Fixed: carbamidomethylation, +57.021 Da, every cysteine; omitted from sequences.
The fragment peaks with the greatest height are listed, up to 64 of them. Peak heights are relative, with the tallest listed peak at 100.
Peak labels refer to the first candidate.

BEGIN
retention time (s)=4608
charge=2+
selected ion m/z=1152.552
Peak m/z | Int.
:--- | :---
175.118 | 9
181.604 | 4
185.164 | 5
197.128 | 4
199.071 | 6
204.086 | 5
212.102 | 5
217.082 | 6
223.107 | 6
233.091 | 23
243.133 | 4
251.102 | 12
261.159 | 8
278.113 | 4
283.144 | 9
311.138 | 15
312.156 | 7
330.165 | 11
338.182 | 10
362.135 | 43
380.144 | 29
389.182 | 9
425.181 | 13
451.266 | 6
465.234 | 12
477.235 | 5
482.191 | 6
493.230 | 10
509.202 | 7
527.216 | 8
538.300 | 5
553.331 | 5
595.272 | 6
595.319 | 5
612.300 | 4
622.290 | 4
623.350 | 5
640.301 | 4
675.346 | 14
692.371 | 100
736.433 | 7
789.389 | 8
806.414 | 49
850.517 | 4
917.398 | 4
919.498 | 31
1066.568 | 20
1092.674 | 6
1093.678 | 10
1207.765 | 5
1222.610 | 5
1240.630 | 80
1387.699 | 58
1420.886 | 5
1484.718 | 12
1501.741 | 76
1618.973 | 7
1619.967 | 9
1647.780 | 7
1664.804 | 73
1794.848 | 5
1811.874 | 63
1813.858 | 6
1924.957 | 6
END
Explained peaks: 175.118 is y1; 338.182 is y2; 451.266 is y3; 538.300 is y4; 595.319 is y5; 692.371 is y6; 806.414 is y7; 919.498 is y8; 1066.568 is y9; 1240.630 is y11; 1387.699 is y12; 1501.741 is y13; 1664.804 is y14; 1811.874 is y15; 1924.957 is y16; 251.102 is b2; 380.144 is b3; 493.230 is b4; 640.301 is b5; 917.398 is b7; 675.346 is y6-NH3; 789.389 is y7-NH3; 1222.610 is y11-H2O; 612.300 is y11-NH3(2+); 1484.718 is y13-NH3; 1647.780 is y14-NH3; 1794.848 is y15-NH3; 233.091 is b2-H2O; 362.135 is b3-H2O; 622.290 is b5-H2O; 223.107 is a2; 465.234 is a4; 199.071 is int. SE-H2O; 212.102 is int. NP; 217.082 is int. SE; 243.133 is int. EI; 261.159 is int. IF; 278.113 is int. YN; 283.144 is int. FY-CO; 311.138 is int. FY; 312.156 is int. SEI-H2O; 330.165 is int. SEI; 425.181 is int. FYN; 477.235 is int. SEIF
Top hit: YSEIFYNFSSFLNPGSIYR (confident, 99%)
PTMs: none; Calculated monoisotopic mass: 2303.0899 Da; Explained intensity: 88%; Cleavages seen: 16 of 18; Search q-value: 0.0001; Observed mass: 2303.089 Da; Residues whose order the peaks leave open: Y1-S2

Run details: The sample is from Drosophila melanogaster. Cleavage enzyme: trypsin. Instrument: Orbitrap Eclipse, HCD.